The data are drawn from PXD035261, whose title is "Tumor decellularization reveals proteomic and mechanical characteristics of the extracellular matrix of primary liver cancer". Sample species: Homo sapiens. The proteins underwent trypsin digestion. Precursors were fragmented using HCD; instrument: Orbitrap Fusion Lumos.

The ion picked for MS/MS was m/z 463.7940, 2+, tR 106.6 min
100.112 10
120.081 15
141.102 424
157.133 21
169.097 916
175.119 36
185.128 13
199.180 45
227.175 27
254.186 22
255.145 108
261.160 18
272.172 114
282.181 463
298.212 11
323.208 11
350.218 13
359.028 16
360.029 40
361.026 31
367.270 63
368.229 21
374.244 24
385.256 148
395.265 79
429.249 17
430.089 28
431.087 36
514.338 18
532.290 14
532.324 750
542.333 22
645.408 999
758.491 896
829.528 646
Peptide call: PAILFLPR
Match probability: 99%
Monoisotopic mass: 925.5749 Da
Intensity explained: 97%
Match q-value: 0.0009
Peak identities:
ion	m/z
y1	175.119
y2	272.172
y3	385.256
y4	532.324
y5	645.408
y5++	323.208
y6	758.491
y7	829.528
b2	169.097
b3	282.181
b4	395.265
b5	542.333
y2-NH3	255.145
y3-NH3	368.229
a2	141.102
a3	254.186
a4	367.270
a5	514.338
internal AI-CO	157.133
internal AI	185.128
internal IL-CO	199.180
internal IL	227.175
internal LF	261.160
internal AIL	298.212
internal ILF	374.244
Imm-F	120.081